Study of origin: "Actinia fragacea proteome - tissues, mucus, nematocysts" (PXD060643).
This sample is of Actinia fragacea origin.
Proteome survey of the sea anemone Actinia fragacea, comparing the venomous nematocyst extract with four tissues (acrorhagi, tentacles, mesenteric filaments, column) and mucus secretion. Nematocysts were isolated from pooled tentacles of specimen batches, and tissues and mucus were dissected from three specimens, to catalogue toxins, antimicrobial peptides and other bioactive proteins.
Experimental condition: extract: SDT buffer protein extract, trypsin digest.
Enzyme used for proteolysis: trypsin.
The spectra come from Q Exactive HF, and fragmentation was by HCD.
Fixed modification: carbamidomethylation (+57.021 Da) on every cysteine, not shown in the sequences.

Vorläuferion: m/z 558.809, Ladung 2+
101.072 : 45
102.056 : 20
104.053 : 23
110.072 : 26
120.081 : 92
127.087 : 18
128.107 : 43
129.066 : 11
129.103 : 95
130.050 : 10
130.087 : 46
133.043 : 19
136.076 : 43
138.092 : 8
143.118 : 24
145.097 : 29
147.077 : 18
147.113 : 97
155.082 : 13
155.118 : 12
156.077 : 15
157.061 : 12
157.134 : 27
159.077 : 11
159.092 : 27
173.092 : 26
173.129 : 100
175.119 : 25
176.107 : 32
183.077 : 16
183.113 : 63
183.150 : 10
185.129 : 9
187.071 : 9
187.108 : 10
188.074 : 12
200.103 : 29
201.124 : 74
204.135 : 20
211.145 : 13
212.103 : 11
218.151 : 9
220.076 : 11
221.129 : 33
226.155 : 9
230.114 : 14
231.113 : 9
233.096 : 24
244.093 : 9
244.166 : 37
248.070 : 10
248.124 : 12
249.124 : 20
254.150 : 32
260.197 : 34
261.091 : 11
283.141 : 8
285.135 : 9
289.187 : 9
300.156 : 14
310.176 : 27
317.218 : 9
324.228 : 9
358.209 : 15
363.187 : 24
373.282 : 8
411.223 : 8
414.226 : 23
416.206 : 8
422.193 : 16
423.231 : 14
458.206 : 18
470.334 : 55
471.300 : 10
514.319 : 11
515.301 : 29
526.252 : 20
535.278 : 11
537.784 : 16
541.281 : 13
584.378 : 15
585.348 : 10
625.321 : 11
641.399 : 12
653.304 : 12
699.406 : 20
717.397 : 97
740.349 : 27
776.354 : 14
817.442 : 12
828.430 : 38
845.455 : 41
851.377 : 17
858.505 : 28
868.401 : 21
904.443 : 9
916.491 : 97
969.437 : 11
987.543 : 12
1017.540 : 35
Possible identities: {"VTAQCSPIIK": 0.99}
Chemical formula: C48H85N13O15S
Calculated mass: 1115.6009 Da
Backbone bonds with an ion: 8 of 9
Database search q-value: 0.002
Protein: LOW QUALITY PROTEIN: transforming growth factor-beta-induced protein ig-h3-like (LOC116308386, A0A6P8JA81)
Neutral mass: 1115.603 Da
Cleavage: one end was not made by the enzyme
Order not fixed by the main ion series: C5-S6
Ions assigned: y1 at 147.11, y2 at 260.20, y3 at 373.28, y4 at 470.33, y6 at 717.40, y7 at 845.46, y7++ at 423.23, y8 at 916.49, y9 at 1017.54, b2 at 201.12, y1-H2O at 129.10, y1-NH3 at 130.09, y7-NH3 at 828.43, y7-H2O++ at 414.23, b2-H2O at 183.11, b3-H2O at 254.15, a2 at 173.13, a3 at 244.17, int PII at 324.23, int CSPI at 458.21, imm Q at 101.07, imm C(cam) at 133.04